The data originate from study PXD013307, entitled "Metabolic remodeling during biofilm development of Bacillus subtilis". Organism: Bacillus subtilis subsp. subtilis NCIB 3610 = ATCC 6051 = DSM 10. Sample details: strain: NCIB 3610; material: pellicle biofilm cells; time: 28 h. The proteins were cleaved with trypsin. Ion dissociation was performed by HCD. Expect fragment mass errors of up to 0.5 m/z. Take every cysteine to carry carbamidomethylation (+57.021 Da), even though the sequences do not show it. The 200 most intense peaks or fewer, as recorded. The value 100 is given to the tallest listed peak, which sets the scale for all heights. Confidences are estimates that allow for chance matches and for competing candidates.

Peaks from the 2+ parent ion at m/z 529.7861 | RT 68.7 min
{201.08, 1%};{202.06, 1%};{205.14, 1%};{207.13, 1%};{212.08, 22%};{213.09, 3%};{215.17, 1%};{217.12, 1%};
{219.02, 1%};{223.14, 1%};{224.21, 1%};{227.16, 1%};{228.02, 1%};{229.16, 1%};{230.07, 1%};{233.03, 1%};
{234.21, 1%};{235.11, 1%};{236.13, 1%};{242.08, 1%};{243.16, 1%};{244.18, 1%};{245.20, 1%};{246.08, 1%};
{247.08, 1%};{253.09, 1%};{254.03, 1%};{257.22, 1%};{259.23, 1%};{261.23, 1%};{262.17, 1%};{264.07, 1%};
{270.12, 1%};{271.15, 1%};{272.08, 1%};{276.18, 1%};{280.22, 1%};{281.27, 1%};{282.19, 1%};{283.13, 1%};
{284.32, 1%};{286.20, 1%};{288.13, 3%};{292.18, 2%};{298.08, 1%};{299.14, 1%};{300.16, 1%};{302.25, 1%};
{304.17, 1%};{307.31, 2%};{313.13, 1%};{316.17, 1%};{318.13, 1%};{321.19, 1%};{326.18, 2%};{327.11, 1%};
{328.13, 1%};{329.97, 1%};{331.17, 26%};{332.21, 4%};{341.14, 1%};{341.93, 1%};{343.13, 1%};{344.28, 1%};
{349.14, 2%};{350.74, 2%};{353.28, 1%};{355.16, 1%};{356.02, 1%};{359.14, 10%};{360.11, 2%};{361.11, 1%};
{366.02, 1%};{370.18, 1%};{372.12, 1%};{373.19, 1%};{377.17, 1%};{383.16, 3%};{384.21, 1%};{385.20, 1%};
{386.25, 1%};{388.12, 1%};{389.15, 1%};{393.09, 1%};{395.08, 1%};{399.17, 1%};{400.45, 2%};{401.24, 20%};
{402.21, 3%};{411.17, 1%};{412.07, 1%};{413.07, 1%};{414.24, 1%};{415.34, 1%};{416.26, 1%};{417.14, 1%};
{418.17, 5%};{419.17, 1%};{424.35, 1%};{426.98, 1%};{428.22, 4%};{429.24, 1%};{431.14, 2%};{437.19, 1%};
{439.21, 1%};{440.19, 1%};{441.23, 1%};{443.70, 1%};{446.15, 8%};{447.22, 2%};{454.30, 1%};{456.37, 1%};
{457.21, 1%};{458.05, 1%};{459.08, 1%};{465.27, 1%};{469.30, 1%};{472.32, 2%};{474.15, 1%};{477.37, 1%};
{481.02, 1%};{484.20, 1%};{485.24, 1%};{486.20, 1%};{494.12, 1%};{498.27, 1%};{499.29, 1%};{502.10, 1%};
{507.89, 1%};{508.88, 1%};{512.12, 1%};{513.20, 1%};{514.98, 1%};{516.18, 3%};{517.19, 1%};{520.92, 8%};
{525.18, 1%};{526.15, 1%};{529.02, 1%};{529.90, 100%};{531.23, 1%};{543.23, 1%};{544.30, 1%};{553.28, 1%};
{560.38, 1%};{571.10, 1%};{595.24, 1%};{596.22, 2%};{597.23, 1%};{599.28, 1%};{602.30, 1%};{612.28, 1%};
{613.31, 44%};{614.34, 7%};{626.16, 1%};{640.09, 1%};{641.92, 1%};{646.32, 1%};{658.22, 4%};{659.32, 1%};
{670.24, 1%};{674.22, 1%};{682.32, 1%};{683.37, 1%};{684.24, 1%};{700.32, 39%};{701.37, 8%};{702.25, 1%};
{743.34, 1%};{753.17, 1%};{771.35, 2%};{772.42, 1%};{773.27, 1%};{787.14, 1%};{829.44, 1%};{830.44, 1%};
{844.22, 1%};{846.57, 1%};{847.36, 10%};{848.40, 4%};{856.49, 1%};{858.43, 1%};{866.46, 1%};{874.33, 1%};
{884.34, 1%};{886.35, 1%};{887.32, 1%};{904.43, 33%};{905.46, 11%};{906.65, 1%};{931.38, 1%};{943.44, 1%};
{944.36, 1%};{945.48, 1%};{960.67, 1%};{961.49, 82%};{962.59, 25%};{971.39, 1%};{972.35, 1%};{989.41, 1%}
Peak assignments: y2 +LR at 288.13, y3 +L at 401.24, y4 +D at 516.18, y5 +P at 613.31, y5²⁺ at 307.31, y6 +S at 700.32, y6²⁺ at 350.74, y7 +F at 847.36, y8 +G at 904.43, y9 +G at 961.49, b3 +PGG at 212.08, b4 +F at 359.14, b5 +S at 446.15, b7 +PD at 658.22, y3-H2O at 383.16, y5-NH3 at 596.22, y9-H2O²⁺ at 472.32, b5-H2O at 428.22, a4 at 331.17, a5 at 418.17, parent-H2O²⁺ at 520.92, b4+i at 360.11, y3+i at 402.21, b5-H2O+i at 429.24, b5+i at 447.22, y4+i at 517.19, y5-NH3+i at 597.23, y5+i at 614.34, b7+i at 659.32, y6+i at 701.37, y7+i at 848.40, y8+i at 905.46, y9+i at 962.59
What it could be:
1. PGGFSPDLLR - high
Chemical formula: C48H75N13O14 | Calculated monoisotopic mass: 1057.5556 Da | Precursor error: +1.9 ppm | Intensity explained: 66% | Bond coverage: 8 of 9 | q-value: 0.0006 | Peptide ends: one end was not made by the enzyme | Stretches of unproven order: L9-R10